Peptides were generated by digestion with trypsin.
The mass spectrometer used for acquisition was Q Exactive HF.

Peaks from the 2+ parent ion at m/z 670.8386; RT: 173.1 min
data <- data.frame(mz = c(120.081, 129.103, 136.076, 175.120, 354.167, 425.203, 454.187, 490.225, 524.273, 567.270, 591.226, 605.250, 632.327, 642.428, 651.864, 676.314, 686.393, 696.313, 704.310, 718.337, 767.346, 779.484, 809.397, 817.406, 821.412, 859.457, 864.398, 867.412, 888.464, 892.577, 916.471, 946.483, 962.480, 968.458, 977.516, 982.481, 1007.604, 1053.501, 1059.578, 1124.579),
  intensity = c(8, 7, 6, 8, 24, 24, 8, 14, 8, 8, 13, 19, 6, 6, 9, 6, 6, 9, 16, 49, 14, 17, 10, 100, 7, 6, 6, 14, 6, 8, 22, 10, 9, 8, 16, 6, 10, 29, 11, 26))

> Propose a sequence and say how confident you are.
[Gln->pyro-Glu]-QLEAVVLDEADR
Confidence: almost certain, 99%

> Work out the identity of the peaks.
175.120: y1
354.167: b3
425.203: b4
490.225: y4
524.273: b5
605.250: y5
718.337: y6
817.406: y7
916.471: y8
962.480: b9-18

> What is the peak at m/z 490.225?
You are looking at y4 at m/z 490.225, which corresponds to the last 4 residues (EADR), charge 1+.

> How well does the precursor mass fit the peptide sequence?
m/z calculated: 670.8383. Resulting error: +0.5 ppm.